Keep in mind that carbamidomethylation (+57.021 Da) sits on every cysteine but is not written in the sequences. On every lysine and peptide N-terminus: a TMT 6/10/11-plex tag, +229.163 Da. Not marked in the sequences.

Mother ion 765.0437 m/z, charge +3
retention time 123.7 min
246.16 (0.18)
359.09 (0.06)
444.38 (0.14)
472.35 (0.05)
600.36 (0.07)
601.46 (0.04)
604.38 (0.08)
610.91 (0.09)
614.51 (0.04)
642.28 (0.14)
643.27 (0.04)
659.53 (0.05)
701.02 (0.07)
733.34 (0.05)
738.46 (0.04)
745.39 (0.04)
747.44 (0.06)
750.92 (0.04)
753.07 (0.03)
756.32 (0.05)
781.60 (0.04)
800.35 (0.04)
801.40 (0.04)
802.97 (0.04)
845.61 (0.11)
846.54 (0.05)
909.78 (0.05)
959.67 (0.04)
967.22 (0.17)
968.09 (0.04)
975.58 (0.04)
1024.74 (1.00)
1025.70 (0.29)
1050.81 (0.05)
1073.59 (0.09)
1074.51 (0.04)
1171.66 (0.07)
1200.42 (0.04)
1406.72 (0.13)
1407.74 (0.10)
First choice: AMGN(+0.98)LQIDFADPSRADDAR
Confidence in the match: moderate
Lower-ranked matches: none in contention
Measured neutral mass: 2292.109 Da
Identified fragments: {"246.16": "y2", "444.38": "y8++", "604.38": "b4", "1406.72": "b11", "909.78": "b15++", "967.22": "b16++", "1024.74": "b17++", "610.91": "y11++ or b9++", "845.61": "y15++ or b6", "1073.59": "y10 or b8", "1407.74": "b11 isotope"}

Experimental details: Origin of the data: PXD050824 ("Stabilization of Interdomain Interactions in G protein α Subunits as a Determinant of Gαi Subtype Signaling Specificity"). Sample: Homo sapiens. Enzymatic digestion was performed using trypsin. Precursors were fragmented using CID; instrument: Orbitrap Fusion. Low-resolution MS/MS; allow 0.5 m/z on fragment masses.